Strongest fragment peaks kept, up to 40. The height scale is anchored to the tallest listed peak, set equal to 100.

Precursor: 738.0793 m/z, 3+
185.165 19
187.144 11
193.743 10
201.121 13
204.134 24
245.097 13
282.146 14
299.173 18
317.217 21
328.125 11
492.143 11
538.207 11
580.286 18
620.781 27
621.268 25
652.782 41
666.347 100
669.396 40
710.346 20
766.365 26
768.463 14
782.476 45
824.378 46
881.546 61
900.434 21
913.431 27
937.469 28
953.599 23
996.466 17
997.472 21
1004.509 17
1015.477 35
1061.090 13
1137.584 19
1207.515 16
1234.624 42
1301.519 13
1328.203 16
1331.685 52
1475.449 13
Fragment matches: [(204.134, "y(2)"), (317.217, "y(3)"), (710.346, "y(6)"), (824.378, "y(7)"), (937.469, "y(8)"), (1137.584, "y(10)"), (1234.624, "y(11)"), (1331.685, "y(12)"), (666.347, "y(12)^2"), (669.396, "b(6)"), (782.476, "b(7)"), (881.546, "b(8)"), (201.121, "SL internal"), (282.146, "PPS internal"), (299.173, "LGQ internal")]
Candidates: {"IKELGQLVPPSLLNYDDLGK": "very strong, 99%"}
Mods: none | Chemical formula: C101H166N24O31 | Explained intensity: 54% | Cleavages seen: 10 of 19 | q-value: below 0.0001 | From protein: Retrograde regulation protein 3 (RTG3, P38165) | Measured neutral mass: 2211.216 Da

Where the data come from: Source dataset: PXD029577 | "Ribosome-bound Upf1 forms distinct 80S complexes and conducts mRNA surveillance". The sample is from Saccharomyces cerevisiae. RNase I-digested lysates; anti-FLAG immunopurification of ribosomes; sucrose cushion pelleting; short SDS-PAGE, in-gel trypsin digestion; nanoLC C18 reversed-phase, 60 min gradient; data-dependent HCD MS/MS on Orbitrap Fusion Lumos or Q Exactive. The sample: method: Orbitrap Fusion Lumos, C-terminal FLAG tag dataset. The proteins had been digested by trypsin.